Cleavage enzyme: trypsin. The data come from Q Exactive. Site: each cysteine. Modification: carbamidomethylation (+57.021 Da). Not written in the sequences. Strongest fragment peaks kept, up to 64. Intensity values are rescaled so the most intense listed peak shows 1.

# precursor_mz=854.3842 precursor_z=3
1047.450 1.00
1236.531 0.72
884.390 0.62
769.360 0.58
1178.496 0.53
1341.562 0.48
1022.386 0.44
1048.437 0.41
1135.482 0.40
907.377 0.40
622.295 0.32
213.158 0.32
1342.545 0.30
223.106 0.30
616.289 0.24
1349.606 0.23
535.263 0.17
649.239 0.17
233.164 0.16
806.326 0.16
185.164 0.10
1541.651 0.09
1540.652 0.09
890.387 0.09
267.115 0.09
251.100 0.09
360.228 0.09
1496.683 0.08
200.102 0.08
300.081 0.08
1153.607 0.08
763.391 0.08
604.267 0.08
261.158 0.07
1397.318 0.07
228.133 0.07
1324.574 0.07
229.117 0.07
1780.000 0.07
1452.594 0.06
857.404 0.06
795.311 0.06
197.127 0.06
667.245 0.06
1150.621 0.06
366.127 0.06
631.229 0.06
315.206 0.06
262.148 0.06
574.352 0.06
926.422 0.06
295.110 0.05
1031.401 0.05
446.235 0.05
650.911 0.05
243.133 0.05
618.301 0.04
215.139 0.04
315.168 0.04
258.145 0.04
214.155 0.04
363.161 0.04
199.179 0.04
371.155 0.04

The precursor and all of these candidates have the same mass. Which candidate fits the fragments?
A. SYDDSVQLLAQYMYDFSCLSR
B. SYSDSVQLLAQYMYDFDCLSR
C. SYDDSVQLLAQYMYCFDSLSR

A, that is, SYDDSVQLLAQYMYDFSCLSR. Matched ions (b and y): 13 for A, 3 for B and 10 for C.

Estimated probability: 0.99
Peak annotations: 1047.450 y8; 884.390 y7; 769.360 y6; 1178.496 y9; 1341.562 y10; 622.295 y5; 223.106 a2; 535.263 y4; 649.239 b6-H2O; 1541.651 y12 isotope; 1540.652 y12; 890.387 b8-H2O; 267.115 int(YM-CO); 251.100 b2; 1496.683 b13-H2O; 200.102 int(AQ); 228.133 int(VQ); 1452.594 y11-NH3; 795.311 b7; 667.245 b6; 366.127 b3; 262.148 y2; 295.110 int(YM)